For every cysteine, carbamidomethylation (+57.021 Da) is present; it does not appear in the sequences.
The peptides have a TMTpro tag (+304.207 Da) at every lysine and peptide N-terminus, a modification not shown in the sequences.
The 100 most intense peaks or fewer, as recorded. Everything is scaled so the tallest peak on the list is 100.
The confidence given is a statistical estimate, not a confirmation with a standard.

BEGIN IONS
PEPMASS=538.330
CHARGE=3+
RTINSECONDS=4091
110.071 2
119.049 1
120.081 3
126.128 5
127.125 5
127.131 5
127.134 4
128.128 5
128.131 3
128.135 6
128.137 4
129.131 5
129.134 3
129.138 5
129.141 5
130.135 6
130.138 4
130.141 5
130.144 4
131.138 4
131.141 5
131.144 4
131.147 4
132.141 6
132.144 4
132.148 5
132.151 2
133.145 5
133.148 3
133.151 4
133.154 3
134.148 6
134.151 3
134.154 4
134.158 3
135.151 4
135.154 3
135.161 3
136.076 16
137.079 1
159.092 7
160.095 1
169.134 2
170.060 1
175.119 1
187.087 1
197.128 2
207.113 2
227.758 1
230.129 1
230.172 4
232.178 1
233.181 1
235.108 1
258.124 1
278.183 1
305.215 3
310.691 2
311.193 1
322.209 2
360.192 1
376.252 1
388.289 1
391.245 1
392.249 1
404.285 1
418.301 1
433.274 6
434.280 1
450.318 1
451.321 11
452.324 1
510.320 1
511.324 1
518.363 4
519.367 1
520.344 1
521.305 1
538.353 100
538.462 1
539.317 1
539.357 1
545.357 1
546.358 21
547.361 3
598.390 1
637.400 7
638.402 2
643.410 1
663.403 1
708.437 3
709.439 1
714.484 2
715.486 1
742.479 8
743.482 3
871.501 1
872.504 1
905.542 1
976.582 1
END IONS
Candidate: AGIPVYAWK
Certainty: confident
Mods: only the fixed ones
Formula: C66[13C]14H123N13[15N]4O17
Matched intensity: 67%
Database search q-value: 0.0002
Protein match: Adenosylhomocysteinase (AHCY, P23526)
Species: Homo sapiens
Annotation:
* 126.128 = tag reporter
* 127.125 = tag reporter
* 127.131 = tag reporter
* 127.134 = tag reporter
* 128.128 = tag reporter
* 128.131 = tag reporter
* 128.135 = tag reporter
* 128.137 = tag reporter
* 129.131 = tag reporter
* 129.134 = tag reporter
* 129.138 = tag reporter
* 129.141 = tag reporter
* 130.135 = tag reporter
* 130.138 = tag reporter
* 130.141 = tag reporter
* 130.144 = tag reporter
* 131.138 = tag reporter
* 131.141 = tag reporter
* 131.144 = tag reporter
* 131.147 = tag reporter
* 132.141 = tag reporter
* 132.144 = tag reporter
* 132.148 = tag reporter
* 132.151 = tag reporter
* 133.145 = tag reporter
* 133.148 = tag reporter
* 133.151 = tag reporter
* 133.154 = tag reporter
* 134.148 = tag reporter
* 134.151 = tag reporter
* 134.154 = tag reporter
* 134.158 = tag reporter
* 135.151 = tag reporter
* 135.154 = tag reporter
* 135.161 = tag reporter
* 136.076 = immonium Y
* 137.079 = immonium Y isotope
* 159.092 = immonium W
* 160.095 = immonium W isotope
* 169.134 = PV-CO internal
* 197.128 = PV internal
* 207.113 = YA-CO internal
* 230.129 = AW-CO internal
* 235.108 = YA internal
* 258.124 = AW internal
* 305.215 = whole tag
* 310.691 = y2-NH3++
* 311.193 = y2-NH3++ isotope
* 360.192 = PVY internal
* 376.252 = b1
* 433.274 = b2
* 434.280 = b2 isotope
* 451.321 = y1
* 452.324 = y1 isotope
* 518.363 = a3
* 519.367 = a3 isotope
* 546.358 = b3
* 547.361 = b3 isotope
* 637.400 = y2
* 638.402 = y2 isotope
* 643.410 = b4
* 708.437 = y3
* 709.439 = y3 isotope
* 714.484 = a5
* 715.486 = a5 isotope
* 742.479 = b5
* 743.482 = b5 isotope
* 871.501 = y4
* 872.504 = y4 isotope
* 905.542 = b6
* 976.582 = b7

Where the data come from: Sample: Homo sapiens. Experimental condition: material: cells. Cleaved with trypsin. The fragmentation method was HCD.